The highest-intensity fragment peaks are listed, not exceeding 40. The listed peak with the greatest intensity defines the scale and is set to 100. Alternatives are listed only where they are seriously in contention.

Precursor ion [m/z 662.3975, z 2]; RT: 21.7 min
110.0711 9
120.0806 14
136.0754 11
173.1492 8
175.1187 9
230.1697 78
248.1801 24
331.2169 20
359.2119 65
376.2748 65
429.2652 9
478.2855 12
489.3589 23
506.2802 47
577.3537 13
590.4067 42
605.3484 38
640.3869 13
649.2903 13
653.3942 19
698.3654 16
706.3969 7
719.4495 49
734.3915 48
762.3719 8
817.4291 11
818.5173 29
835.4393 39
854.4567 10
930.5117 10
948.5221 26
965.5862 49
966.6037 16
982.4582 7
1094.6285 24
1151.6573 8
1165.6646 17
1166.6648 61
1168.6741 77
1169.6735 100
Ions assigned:
- 376.2748: y1 +K(tmt)
- 489.3589: y2 +I
- 590.4067: y3 +T
- 719.4495: y4 +E
- 818.5173: y5 +V
- 965.5862: y6 +F
- 359.2119: b1 +(tmt)-E
- 506.2802: b2 +F
- 605.3484: b3 +V
- 734.3915: b4 +E
- 835.4393: b5 +T
- 948.5221: b6 +I
- 817.4291: b5-H2O
- 930.5117: b6-H2O
- 331.2169: a1
- 478.2855: a2
- 577.3537: a3
- 706.3969: a4
- 653.3942: precursor-H2O²⁺
- 120.0806: imm. F
- 230.1697: whole tag
Potential peptides:
* (tmt)-EFVETIK(tmt) (99%)
Elemental formula: C56[13C]8H104N10[15N]2O17 | Theoretical neutral mass: 1322.7851 Da | Mass error: -3.5 ppm | Share of listed intensity explained: 62% | Bond coverage: 6 of 6 | From protein: Mannose-6-phosphate isomerase (CTHT_0040500, G0SA00) | Observed mass: 1322.780 Da | Order not shown by the fragments: none

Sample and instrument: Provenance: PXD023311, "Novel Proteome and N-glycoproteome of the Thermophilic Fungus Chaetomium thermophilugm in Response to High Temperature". Sample species: Thermochaetoides thermophila. The study asks how the thermophilic fungus Chaetomium thermophilum adapts to high temperature. Mycelia grown for 3 days at the minimum, optimum and maximum growth temperatures (30, 50 and 55 °C) were compared by TMT-labelled quantitative proteomics and HILIC-enriched N-glycoproteomics. Conditions of this sample: strain: CGMCC 3.17990; material: mycelium; medium: CCM medium; time: 3 days growth; temperature: 30, 50 and 55 °C mixed in one TMT set; fraction: 16. Enzymatic digestion was performed using trypsin. Precursors were fragmented using HCD; instrument: Q Exactive Plus.